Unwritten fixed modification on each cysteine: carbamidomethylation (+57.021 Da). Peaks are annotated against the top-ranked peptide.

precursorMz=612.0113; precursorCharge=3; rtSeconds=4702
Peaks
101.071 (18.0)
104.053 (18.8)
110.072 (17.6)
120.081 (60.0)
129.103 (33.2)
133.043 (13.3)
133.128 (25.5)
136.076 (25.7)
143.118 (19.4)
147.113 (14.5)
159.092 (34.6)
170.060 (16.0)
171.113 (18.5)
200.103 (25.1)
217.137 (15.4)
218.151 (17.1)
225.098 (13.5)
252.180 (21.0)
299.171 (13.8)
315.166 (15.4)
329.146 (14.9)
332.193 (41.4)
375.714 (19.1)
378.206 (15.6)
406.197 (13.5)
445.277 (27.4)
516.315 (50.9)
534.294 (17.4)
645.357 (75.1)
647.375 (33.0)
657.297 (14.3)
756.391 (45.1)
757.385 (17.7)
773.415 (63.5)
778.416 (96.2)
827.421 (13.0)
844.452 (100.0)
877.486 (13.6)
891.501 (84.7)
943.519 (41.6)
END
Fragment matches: 147.113 y1 +K, 218.151 y2 +A, 332.193 y3 +N, 445.277 y4 +L, 516.315 y5 +A, 645.357 y6 +E, 773.415 y7 +Q, 844.452 y8 +A, 943.519 y9 +V, 778.416 b6, 891.501 b7 +I, 129.103 y1-H2O, 315.166 y3-NH3, 756.391 y7-NH3, 378.206 y7-H2O(2+), 827.421 y8-NH3, 217.137 a2, 143.118 int(VA-CO), 171.113 int(VA), 200.103 int(AQ), 299.171 int(VAQ), 329.146 int(AQE), 406.197 int(EYL), 534.294 int(LKEY), 101.071 imm. Q, 104.053 imm. M, 136.076 imm. Y
Matches: {"MLKEYLIVAQEALNAK": "very high, 99%"}
Modified residues: none | Precursor mass error: +2.8 ppm | Backbone bonds with an ion: 10 of 15 | Source protein: Protein WWC3 (WWC3, Q9ULE0) | Location: 148-163 | Species: Homo sapiens | Residues the ladder does not order: M1-L6

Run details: The biological source of the sample is Homo sapiens. Conditions of this sample: extract: whole proteome; method: triplex SILAC (light/medium/heavy), basic reversed-phase fractionation, Q Exactive; silac mix: light DMSO, medium lenalidomide 1 uM, heavy lenalidomide 10 uM; fraction: 06. Digestion was done with trypsin. Tandem mass spectra were obtained by HCD.